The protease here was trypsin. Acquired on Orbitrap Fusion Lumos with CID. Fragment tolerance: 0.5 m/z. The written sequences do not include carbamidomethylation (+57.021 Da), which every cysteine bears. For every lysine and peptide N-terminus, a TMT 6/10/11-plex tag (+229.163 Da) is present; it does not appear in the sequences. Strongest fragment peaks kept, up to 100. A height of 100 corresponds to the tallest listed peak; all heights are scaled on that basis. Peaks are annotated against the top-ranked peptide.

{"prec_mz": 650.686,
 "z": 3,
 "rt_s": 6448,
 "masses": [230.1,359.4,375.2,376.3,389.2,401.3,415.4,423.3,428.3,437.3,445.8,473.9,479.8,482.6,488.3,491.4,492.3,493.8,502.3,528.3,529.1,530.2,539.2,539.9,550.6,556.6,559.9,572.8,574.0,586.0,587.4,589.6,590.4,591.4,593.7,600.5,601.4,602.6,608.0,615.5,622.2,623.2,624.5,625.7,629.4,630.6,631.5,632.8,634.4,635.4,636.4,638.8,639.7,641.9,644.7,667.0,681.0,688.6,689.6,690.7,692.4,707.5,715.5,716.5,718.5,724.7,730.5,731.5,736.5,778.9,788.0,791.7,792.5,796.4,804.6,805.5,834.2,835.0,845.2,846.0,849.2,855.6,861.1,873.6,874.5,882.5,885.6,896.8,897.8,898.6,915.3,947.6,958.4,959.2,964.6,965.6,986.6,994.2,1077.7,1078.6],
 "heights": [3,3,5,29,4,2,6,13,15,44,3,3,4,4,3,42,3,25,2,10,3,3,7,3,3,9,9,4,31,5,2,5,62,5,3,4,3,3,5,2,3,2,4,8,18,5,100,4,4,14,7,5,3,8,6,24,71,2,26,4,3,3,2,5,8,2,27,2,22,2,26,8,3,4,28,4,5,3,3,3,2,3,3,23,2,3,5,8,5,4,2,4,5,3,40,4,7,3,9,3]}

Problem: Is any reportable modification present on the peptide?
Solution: Nope.

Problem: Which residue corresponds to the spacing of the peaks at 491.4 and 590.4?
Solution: The interval measures 99.0 and matches valine (V), residue mass 99.1.

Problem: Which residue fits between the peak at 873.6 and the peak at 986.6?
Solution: Peak-to-peak difference 113.0; matches leucine or isoleucine (L/I), residue mass 113.1.

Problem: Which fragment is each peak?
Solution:
376.3	y1
491.4	y2
590.4	y3
689.6	y4
804.6	y5
964.6	y6
1077.7	y7
635.4	b3
736.5	b4
873.6	b5
437.3	b5(2+)
986.6	b6
574.0	b7(2+)
631.5	b8(2+)
681.0	b9(2+)
730.5	b10(2+)
718.5	b4-H2O
855.6	b5-H2O
428.3	b5-H2O(2+)
493.8	b6(2+) or y10(3+)
492.3	y2 13C
591.4	y3 13C
636.4	b3 13C
690.7	y4 13C
805.5	y5 13C
874.5	b5 13C
965.6	y6 13C
1078.6	y7 13C

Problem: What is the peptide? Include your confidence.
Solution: ELYTHLCDVVDK, probability 99%

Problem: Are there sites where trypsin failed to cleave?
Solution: The peptide contains none.

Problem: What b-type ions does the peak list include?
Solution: b3, b4, b5, b6, b7, b8, b9 and b10.

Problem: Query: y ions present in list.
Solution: y1, y2, y3, y4, y5, y6 and y7.